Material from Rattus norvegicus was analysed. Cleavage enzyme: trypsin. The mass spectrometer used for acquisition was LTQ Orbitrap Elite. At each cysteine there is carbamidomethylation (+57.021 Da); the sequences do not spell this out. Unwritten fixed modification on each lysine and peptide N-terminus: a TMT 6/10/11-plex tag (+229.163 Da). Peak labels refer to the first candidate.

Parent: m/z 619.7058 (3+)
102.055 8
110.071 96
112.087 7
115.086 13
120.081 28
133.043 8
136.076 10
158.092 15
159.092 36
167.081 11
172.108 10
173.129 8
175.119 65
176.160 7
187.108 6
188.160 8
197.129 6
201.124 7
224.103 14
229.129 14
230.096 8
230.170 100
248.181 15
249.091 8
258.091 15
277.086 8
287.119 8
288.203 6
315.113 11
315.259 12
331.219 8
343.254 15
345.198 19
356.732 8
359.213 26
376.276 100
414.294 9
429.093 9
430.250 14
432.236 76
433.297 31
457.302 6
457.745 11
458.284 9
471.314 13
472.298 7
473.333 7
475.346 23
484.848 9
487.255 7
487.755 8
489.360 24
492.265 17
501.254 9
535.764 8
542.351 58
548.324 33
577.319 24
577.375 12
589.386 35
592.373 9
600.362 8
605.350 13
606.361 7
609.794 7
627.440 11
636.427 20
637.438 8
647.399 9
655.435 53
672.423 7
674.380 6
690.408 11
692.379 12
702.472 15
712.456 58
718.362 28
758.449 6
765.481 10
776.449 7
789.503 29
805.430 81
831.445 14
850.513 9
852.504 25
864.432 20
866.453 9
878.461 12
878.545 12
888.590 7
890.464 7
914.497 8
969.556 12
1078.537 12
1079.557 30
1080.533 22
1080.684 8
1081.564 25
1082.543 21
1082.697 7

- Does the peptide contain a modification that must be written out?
  No.

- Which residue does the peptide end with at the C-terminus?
  The residue is lysine (K).

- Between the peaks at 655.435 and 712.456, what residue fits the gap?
  Peak-to-peak difference 57.021; matches glycine (G), residue mass 57.021.

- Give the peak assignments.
    376.276 y(1)
  475.346 y(2)
  589.386 y(3)
  702.472 y(4)
  789.503 y(5)
  343.254 b(1)
  414.294 b(2)
  471.314 b(3)
  542.351 b(4)
  655.435 b(5)
  712.456 b(6)
  315.259 a(1)
  627.440 a(5)
  315.113 GPC internal
  133.043 imm C(cam)
  230.170 intact tag

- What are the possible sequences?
  IAGAIGPCVSLNVK
Assignment confidence: near certain, 99%

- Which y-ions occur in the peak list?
  y1, y2, y3, y4 and y5.

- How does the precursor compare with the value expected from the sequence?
  Calculated m/z 619.7059 implies an error of -0.2 ppm.